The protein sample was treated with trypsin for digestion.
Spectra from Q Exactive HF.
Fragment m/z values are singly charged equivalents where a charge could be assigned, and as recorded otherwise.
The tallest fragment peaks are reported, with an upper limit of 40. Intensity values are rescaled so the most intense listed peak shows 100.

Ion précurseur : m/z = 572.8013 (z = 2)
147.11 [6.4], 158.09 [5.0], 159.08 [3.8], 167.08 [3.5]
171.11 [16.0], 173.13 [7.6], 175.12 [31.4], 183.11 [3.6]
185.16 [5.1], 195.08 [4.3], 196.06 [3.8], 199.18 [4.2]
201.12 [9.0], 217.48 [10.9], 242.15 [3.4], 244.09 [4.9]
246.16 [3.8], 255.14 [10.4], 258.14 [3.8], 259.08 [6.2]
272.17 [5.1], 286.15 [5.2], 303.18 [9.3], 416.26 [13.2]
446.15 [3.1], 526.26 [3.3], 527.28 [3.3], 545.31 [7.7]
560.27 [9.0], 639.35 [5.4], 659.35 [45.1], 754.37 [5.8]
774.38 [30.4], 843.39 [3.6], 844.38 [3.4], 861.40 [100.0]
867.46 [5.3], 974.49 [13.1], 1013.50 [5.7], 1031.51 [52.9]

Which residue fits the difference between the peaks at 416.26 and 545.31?
A gap of 129.05 fits glutamate (E), residue mass 129.04.

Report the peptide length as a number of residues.
It has 10 residues.

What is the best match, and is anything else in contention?
LGLSDNEIQR
Confidence in the match: 0.99
Competing matches: none close

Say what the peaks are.
y1-NH3 158.09 | b2 171.11 | LS-CO internal 173.13 | y1 175.12 | LS-H2O internal 183.11 | LS internal 201.12 | IQ internal 242.15 | NE internal 244.09 | GLS internal 258.14 | y2-NH3 286.15 | y2 303.18 | y3 416.26 | SDNE internal 446.15 | y4 545.31 | y5 659.35 | y6 774.38 | y7-H2O 843.39 | y7-NH3 844.38 | y7 861.40 | y8 974.49 | y9-H2O 1013.50 | y9 1031.51